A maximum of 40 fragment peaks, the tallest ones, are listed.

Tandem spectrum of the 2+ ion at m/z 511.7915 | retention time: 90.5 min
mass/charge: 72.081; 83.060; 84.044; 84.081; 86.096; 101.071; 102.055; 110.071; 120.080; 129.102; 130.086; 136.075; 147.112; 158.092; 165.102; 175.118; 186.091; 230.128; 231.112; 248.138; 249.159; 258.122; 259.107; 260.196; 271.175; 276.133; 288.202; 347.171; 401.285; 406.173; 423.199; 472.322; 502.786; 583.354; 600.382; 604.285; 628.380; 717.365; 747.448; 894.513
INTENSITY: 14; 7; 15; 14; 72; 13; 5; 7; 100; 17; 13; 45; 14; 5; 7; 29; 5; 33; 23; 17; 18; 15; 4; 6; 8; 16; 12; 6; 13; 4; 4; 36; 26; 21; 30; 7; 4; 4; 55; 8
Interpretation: QFFQAILR [0.99]
PTMs: none
Calculated monoisotopic mass: 1021.5709 Da
Explained intensity: 69%
Order not fixed by the main ion series: none
Assignments: 84.044 = Q-NH3 immonium, 86.096 = L/I immonium, 101.071 = a1, 120.080 = F immonium, 158.092 = y1-NH3, 175.118 = y1, 248.138 = a2, 258.122 = b2-H2O, 259.107 = b2-NH3, 271.175 = y2-NH3, 276.133 = b2, 288.202 = y2, 347.171 = int. FQA, 401.285 = y3, 406.173 = b3-NH3, 423.199 = b3, 472.322 = y4, 502.786 = precursor-H2O^2+, 583.354 = y5-NH3, 600.382 = y5, 604.285 = b5-H2O, 717.365 = b6-H2O, 747.448 = y6, 894.513 = y7

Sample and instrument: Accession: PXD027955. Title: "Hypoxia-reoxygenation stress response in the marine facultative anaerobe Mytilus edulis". Taxonomy: Mytilus edulis. Sample details: material: digestive gland mitochondria; extract: phosphoprotein enrichment; treatment: normoxic control. Protein digestion was performed with trypsin. The instrument in this experiment was Q Exactive.